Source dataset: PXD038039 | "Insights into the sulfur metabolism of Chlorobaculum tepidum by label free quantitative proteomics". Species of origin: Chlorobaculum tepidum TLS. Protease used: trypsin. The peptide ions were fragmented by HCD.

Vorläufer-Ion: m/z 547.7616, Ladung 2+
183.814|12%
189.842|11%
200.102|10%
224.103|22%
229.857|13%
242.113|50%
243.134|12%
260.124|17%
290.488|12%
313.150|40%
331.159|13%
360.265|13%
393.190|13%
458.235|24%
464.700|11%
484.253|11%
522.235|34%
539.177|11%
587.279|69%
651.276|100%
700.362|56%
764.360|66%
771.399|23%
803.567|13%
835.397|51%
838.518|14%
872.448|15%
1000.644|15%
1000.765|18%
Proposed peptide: ASTAIEEAM(ox)R
Estimated probability: 99%
Modifications: oxidation on M9
Molecular formula: C43H75N13O18S
Precursor mass error: +1.2 ppm
Share of listed intensity explained: 76%
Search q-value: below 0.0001
Taxon: Chlorobaculum tepidum
Measured neutral mass: 1093.509 Da
Stretches of unproven order: A1-T3, A8-R10
Labelled peaks: 242.113 b3-H2O, 243.134 int IE, 260.124 b3, 313.150 b4-H2O, 331.159 b4, 393.190 y3, 458.235 y4-CH4SO, 522.235 y4, 587.279 y5-CH4SO, 651.276 y5, 700.362 y6-CH4SO, 764.360 y6, 771.399 y7-CH4SO, 835.397 y7, 872.448 y8-CH4SO